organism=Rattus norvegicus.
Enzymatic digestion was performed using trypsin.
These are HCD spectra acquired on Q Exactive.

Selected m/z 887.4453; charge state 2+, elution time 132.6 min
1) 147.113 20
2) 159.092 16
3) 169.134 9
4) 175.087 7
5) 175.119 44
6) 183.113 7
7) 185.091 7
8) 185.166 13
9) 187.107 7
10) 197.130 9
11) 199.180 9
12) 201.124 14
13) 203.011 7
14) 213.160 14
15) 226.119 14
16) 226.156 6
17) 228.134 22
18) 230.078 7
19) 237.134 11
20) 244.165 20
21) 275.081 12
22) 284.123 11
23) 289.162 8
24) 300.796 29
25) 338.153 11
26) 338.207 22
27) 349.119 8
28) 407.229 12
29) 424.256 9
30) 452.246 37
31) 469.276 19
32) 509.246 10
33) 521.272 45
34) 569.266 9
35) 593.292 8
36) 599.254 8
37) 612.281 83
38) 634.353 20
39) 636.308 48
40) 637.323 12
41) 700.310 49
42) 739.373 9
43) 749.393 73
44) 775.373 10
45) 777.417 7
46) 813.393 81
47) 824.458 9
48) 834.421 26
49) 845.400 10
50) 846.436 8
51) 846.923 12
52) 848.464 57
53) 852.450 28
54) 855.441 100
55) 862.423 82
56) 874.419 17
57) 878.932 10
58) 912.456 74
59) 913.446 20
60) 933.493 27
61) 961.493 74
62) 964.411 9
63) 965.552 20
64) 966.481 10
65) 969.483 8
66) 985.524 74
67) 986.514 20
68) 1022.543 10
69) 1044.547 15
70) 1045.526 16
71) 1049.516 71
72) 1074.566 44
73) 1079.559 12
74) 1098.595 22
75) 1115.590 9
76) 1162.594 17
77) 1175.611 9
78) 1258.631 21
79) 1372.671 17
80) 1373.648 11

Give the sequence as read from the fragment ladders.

The precursor sits at m/z 887.4453 with charge 2+, so the neutral mass is 1772.876 Da.

y ladder (C-terminus first), start = water + proton (19.018):
y1 175.119: +156.101 = R
y2 289.162: +114.043 = N
y4 599.254: +310.092 = perhaps M(+15.99) + Y (order unknown)
y5 700.310: +101.056 = T
y6 813.393: +113.083 = L/I
y7 912.456: +99.063 = V
y8 1049.516: +137.060 = H
y9 1162.594: +113.078 = L/I
From the last y ion to the intact peptide (MH+): 611.29 = an open gap

b series, N-terminal residue first, counted from a proton (1.007):
b(n) 338.207: +337.200 = an open gap
b(n) 452.246: +114.039 = N
b(n) 612.281: +160.035 = C(+57.02)
b(n) 862.423: +250.142 = perhaps H + L/I (order unknown)
b(n) 961.493: +99.070 = V
b(n) 1074.566: +113.073 = L/I
b(n) 1175.611: +101.045 = T

Result: [gap 337.200]NC[+57.0215]LHVLT[gap 310.092]NR, incomplete where a mass is shown. Each L may be isoleucine.

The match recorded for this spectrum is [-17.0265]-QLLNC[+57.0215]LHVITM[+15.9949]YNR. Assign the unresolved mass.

[-17.0265]-QLL accounts for the 337.200 gap (calc. 337.200).
M[+15.9949]Y accounts for the 310.092 gap (calc. 310.099).
Peptide mass: 1772.870 Da (calculated).

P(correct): 0.99
Fragment ions: 175.119: y1; 197.130: a2; 289.162: y2; 338.207: b3; 424.256: a4; 452.246: b4; 599.254: y4; 612.281: b5; 636.308: y5-64; 700.310: y5; 749.393: y6-64; 775.373: y12^2+; 813.393: y6; 834.421: a7; 845.400: b7-17; 848.464: y7-64; 855.441: p-64^2+; 862.423: b7; 878.932: p-17^2+; 912.456: y7; 933.493: a8; 961.493: b8; 985.524: y8-64; 1049.516: y8; 1074.566: b9; 1162.594: y9; 1175.611: b10; 1258.631: y10-64; 1372.671: y11-64